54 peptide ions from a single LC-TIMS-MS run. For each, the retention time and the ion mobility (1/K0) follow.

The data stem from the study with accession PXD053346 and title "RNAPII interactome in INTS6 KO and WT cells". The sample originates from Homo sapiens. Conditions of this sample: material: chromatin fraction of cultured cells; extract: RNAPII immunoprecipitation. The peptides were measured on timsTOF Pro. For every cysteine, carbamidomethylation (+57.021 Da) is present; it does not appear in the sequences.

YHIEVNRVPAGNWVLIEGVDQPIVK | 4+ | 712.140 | 33.9 min | 0.951
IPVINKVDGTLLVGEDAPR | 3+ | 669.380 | 30.1 min | 0.885
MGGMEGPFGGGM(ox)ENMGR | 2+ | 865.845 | 23.6 min | 1.038
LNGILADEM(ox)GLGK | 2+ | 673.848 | 24.4 min | 0.944
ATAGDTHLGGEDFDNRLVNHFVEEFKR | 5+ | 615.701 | 31.8 min | 0.841
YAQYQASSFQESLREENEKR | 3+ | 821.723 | 18.4 min | 0.951
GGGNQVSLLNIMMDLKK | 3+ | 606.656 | 39.8 min | 0.845
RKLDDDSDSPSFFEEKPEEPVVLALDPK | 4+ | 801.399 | 31.1 min | 0.998
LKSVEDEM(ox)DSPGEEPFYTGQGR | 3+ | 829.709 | 19.5 min | 0.888
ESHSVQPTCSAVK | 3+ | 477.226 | 7.7 min | 0.747
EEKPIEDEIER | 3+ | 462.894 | 14.6 min | 0.777
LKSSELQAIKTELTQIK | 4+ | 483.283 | 29.1 min | 0.775
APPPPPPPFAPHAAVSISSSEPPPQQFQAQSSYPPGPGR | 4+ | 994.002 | 29.4 min | 1.074
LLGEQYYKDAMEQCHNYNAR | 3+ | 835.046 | 24.3 min | 0.971
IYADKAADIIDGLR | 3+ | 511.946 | 28.8 min | 0.824
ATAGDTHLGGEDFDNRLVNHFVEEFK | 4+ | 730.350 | 33.3 min | 0.929
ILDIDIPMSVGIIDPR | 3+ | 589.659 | 42.7 min | 0.885
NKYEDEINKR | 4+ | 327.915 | 9.1 min | 0.666
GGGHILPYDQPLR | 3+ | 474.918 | 20.6 min | 0.792
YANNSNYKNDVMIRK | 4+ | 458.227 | 12.0 min | 0.752
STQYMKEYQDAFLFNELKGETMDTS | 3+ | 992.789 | 35.4 min | 1.016
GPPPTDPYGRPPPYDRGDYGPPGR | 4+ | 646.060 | 17.7 min | 0.889
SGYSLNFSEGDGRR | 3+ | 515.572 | 18.6 min | 0.800
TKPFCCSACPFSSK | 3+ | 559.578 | 16.6 min | 0.762
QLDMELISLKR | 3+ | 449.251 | 28.3 min | 0.757
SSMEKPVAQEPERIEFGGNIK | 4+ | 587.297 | 19.8 min | 0.832
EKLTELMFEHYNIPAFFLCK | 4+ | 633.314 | 41.9 min | 0.866
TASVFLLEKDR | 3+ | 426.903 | 22.5 min | 0.777
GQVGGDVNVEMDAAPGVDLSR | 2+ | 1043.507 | 27.4 min | 1.147
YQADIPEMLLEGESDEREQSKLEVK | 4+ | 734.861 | 31.5 min | 0.958
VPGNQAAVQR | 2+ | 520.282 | 7.6 min | 0.806
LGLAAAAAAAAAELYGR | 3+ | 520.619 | 41.9 min | 0.894
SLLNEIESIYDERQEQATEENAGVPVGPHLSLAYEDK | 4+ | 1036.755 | 41.1 min | 0.993
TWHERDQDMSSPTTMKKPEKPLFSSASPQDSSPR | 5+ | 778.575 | 16.3 min | 0.962
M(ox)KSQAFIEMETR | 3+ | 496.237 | 17.3 min | 0.761
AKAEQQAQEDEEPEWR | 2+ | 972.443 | 13.2 min | 1.079
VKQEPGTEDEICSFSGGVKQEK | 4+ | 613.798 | 16.5 min | 0.872
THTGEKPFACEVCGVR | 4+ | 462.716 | 14.2 min | 0.775
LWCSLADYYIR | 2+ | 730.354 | 35.5 min | 0.965
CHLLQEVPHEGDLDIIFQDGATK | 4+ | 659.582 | 32.7 min | 0.890
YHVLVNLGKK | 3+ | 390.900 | 15.0 min | 0.707
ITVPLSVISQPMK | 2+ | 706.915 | 33.5 min | 0.985
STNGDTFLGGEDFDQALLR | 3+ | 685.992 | 36.3 min | 0.882
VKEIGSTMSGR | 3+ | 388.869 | 8.9 min | 0.696
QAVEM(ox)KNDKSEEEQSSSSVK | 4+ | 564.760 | 5.5 min | 0.780
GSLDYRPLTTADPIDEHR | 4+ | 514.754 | 22.0 min | 0.807
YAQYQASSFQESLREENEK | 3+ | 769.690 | 20.1 min | 0.940
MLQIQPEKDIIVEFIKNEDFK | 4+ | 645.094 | 41.2 min | 0.902
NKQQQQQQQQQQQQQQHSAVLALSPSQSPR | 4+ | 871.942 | 14.9 min | 1.020
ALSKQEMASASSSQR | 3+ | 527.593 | 8.5 min | 0.829
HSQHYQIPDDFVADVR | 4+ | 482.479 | 24.1 min | 0.794
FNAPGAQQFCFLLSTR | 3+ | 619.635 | 38.8 min | 0.813
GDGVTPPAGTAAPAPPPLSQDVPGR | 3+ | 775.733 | 26.0 min | 0.875
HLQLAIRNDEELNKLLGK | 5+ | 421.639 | 27.9 min | 0.764